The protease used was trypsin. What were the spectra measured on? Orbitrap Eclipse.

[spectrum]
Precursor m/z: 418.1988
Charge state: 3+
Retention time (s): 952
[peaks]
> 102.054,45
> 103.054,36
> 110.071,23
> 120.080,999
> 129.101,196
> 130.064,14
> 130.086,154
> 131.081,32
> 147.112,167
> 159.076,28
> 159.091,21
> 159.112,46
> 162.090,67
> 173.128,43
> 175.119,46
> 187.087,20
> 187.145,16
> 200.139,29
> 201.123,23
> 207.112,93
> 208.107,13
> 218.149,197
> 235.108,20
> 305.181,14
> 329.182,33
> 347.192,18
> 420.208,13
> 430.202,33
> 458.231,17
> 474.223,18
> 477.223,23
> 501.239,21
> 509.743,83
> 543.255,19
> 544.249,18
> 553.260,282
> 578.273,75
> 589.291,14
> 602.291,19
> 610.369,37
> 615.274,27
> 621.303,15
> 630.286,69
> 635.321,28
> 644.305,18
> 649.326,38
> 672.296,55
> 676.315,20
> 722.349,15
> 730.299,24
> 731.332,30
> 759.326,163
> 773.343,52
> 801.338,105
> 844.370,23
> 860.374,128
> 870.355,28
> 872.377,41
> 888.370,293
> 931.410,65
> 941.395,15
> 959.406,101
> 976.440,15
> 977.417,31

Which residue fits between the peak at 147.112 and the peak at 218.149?
The two peaks differ by 71.037; this matches alanine (A), residue mass 71.037.

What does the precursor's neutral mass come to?
Take the m/z, subtract 1.00728, multiply what remains by 3, and you get 1251.575 Da.

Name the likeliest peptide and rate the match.
FSADRAEEEAK [almost certain, 99%]

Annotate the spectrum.
147.11 -> y1 | 218.15 -> y2 | 347.19 -> y3 | 676.32 -> y6 | 474.22 -> y8²⁺ | 509.74 -> y9²⁺ | 553.26 -> y10²⁺ | 235.11 -> b2 | 129.10 -> y1-H2O | 130.09 -> y1-NH3 | 200.14 -> y2-H2O | 201.12 -> y2-NH3 | 329.18 -> y3-H2O | 544.25 -> y10-H2O²⁺ | 207.11 -> a2 | 131.08 -> int SA-CO | 159.08 -> int SA | 430.20 -> int SADR | 102.05 -> immonium E | 120.08 -> immonium F

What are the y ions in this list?
y1, y2, y3, y6, y8, y9 and y10.